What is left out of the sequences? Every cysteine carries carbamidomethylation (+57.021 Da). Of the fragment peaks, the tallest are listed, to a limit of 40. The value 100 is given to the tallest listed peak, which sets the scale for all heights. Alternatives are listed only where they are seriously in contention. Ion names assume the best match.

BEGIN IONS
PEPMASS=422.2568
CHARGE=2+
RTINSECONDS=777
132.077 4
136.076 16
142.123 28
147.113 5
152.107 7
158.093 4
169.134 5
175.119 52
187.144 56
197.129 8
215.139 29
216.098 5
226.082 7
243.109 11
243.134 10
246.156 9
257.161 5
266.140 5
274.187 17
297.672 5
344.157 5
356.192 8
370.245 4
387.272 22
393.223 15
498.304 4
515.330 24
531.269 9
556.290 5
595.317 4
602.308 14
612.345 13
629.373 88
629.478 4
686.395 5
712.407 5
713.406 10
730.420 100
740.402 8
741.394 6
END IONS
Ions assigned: y1-NH3 (158.093) | y1 (175.119) | a2 (187.144) | b2-H2O (197.129) | b2 (215.139) | TN internal (216.098) | NQ internal (243.109) | y2-NH3 (257.161) | y2 (274.187) | TNQ internal (344.157) | NQL internal (356.192) | y3-NH3 (370.245) | y3 (387.272) | y4-NH3 (498.304) | y4 (515.330) | y5-NH3 (612.345) | y5 (629.373) | y6-H2O (712.407) | y6 (730.420)
Plausible peptides:
#1 ITNQLVR: 99%
Modifications: none
Monoisotopic mass: 842.4974 Da
Cleavages seen: 6 of 6
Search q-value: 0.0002
Observed mass: 842.499 Da
Order taken from the database: none

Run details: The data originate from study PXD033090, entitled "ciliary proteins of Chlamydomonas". The sample is from Chlamydomonas reinhardtii. Experimental condition: strain: 21gr (CC-1690, mt+); genotype: wild type; material: cilia. The digesting enzyme was trypsin. Peptides were fragmented with HCD and the spectra were recorded on Q Exactive HF.